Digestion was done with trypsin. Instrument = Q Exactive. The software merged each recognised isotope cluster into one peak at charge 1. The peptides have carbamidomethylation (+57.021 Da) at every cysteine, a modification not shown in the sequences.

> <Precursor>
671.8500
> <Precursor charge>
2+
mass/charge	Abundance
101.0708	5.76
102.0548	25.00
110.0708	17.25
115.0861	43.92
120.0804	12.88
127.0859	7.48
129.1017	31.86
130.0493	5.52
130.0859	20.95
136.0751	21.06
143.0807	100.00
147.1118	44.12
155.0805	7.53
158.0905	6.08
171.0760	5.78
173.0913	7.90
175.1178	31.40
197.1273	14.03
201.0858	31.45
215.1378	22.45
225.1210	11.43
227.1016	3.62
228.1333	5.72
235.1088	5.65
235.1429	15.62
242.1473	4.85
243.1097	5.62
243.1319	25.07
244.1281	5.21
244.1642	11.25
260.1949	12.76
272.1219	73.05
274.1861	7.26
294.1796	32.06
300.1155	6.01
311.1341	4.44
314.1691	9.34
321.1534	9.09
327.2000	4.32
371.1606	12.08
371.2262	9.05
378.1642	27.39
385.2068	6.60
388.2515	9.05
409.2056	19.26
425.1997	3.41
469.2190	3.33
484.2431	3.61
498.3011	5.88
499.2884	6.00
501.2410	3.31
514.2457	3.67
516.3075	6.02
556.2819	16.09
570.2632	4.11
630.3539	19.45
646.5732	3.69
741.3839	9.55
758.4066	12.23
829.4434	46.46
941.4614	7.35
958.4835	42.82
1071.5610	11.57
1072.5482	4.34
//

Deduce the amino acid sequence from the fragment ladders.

Precursor m/z = 671.8500, charge = 2+, neutral mass = 1341.685 Da.

y ions, from the C-terminus, starting at water plus a proton (19.018):
y1 147.1118: +128.0940 = K
y2 260.1949: +113.0831 = L/I
y3 388.2515: +128.0566 = Q
y4 516.3075: +128.0560 = Q
y5 630.3539: +114.0464 = N
y6 758.4066: +128.0527 = Q
y7 829.4434: +71.0368 = A
y8 958.4835: +129.0401 = E
y9 1071.5610: +113.0775 = L/I
Last y ion to whole peptide (MH+): 271.13 = a gap, perhaps D + R

b ladder (N-terminus first), start = proton (1.007):
b2 143.0807: +142.0734 = a gap consistent with A + A
b3 272.1219: +129.0412 = E
b4 385.2068: +113.0849 = L/I
b5 514.2457: +129.0389 = E

The steps fix <gap 142.0734>ELEAQNQQLK, where a mass stands for residues that they leave open. I and L are not distinguished.

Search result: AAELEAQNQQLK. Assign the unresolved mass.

- AA: calculated 142.074, observed 142.0734
Calculated mass 1341.689 Da; observed 1341.685 Da.

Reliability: 0.99
Ions assigned:
- 101.0708: immonium Q
- 102.0548: immonium E
- 115.0861: a2
- 129.1017: y1-H2O
- 130.0859: y1-NH3
- 143.0807: b2
- 147.1118: y1
- 173.0913: internal AE-CO
- 201.0858: internal AE
- 215.1378: internal EL-CO
- 225.1210: internal EL-H2O
- 242.1473: internal QL
- 243.1319: internal EL
- 244.1281: a3
- 260.1949: y2
- 272.1219: b3
- 314.1691: internal AEL
- 371.1606: internal QNQ
- 371.2262: y3-NH3
- 385.2068: b4
- 388.2515: y3
- 484.2431: internal NQQL
- 498.3011: y4-H2O
- 499.2884: y4-NH3
- 514.2457: b5
- 516.3075: y4
- 630.3539: y5
- 741.3839: y6-NH3
- 758.4066: y6
- 829.4434: y7
- 941.4614: y8-NH3
- 958.4835: y8
- 1071.5610: y9